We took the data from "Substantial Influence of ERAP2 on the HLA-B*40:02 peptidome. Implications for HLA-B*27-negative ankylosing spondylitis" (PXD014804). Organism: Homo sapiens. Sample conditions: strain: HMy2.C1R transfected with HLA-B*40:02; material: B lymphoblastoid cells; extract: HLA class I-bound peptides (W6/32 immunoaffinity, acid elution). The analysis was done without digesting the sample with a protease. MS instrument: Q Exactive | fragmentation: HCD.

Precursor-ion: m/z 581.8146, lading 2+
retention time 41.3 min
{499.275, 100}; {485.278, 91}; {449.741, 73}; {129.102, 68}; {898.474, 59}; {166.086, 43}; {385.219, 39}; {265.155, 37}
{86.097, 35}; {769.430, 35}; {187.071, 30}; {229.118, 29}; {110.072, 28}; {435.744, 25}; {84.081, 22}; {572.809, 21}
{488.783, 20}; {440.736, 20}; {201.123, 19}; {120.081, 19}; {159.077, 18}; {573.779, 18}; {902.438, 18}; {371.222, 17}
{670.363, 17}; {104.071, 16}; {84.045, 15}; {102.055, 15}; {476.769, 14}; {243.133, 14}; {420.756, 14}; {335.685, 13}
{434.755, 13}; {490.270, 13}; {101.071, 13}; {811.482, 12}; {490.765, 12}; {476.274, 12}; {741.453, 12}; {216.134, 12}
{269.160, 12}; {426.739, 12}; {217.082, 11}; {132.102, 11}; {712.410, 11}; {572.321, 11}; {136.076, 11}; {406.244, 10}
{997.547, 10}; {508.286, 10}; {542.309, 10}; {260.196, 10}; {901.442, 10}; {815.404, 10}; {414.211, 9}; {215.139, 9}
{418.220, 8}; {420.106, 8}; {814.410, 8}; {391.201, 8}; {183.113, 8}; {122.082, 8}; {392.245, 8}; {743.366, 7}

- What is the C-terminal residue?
  Phenylalanine, F.

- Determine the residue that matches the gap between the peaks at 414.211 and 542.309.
  The spacing of 128.098 matches lysine (K), whose residue mass is 128.095.

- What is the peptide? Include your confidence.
  GEARKQVEVF
Posterior probability: 0.99
Other possibilities: none in contention

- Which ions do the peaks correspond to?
  imm. E-18 at 84.045, imm. K-17 at 84.081, imm. Q at 101.071, imm. E at 102.055, imm. F at 120.081, a2 at 159.077, y1 at 166.086, b2 at 187.071, int(VE-28) at 201.123, int(VE) at 229.118, y2 at 265.155, b6^2 at 335.685, b7^2 at 385.219, b4 at 414.211, b8-18^2 at 440.736, b8^2 at 449.741, y8^2 at 488.783, b9-18^2 at 490.270, b9-17^2 at 490.765, b9^2 at 499.275, b5 at 542.309, prec-18^2 at 572.809, b6 at 670.363, b7 at 769.430, b8 at 898.474, b9 at 997.547

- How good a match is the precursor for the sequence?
  Calculated m/z 581.8144 implies an error of +0.4 ppm.

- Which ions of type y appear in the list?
  y1, y2 and y8.

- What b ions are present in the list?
  b2, b4, b5, b6, b7, b8 and b9.